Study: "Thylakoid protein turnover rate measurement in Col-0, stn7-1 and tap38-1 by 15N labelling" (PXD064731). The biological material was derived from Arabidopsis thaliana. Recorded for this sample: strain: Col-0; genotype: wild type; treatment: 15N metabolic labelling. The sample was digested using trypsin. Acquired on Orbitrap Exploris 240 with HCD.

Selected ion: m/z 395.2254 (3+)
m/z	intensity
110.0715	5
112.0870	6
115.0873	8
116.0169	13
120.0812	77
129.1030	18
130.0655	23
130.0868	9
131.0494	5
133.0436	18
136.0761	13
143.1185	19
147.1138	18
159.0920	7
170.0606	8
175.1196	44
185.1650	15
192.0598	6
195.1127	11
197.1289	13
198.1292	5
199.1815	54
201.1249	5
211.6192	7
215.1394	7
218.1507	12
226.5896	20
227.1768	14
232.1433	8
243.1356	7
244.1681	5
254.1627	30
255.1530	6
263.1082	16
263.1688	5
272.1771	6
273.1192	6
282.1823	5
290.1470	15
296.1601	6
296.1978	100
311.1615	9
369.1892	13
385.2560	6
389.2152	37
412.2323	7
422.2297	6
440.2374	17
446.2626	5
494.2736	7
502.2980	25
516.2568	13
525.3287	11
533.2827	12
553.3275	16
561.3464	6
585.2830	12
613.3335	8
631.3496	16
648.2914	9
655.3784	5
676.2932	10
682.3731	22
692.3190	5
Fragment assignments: 112.0870 Imm-R-17 | 159.0920 Imm-W | 175.1196 y1 | 195.1127 y3^2 | 211.6192 b3-18^2 | 243.1356 y4-17^2 | 254.1627 b2 | 273.1192 y2-17 | 290.1470 y2 | 389.2152 y3 | 422.2297 b3-18 | 440.2374 b3 | 502.2980 y4 | 525.3287 a4 | 553.3275 b4 | 613.3335 y5-18 | 631.3496 y5 | 682.3731 b5
ID: RPWLELVDR
Confidence: 99%
Lower-ranked matches: none
Modifications: none | Bond coverage: 7 of 8 | Precursor neutral mass: 1182.654 Da | Order taken from the database: R1-P2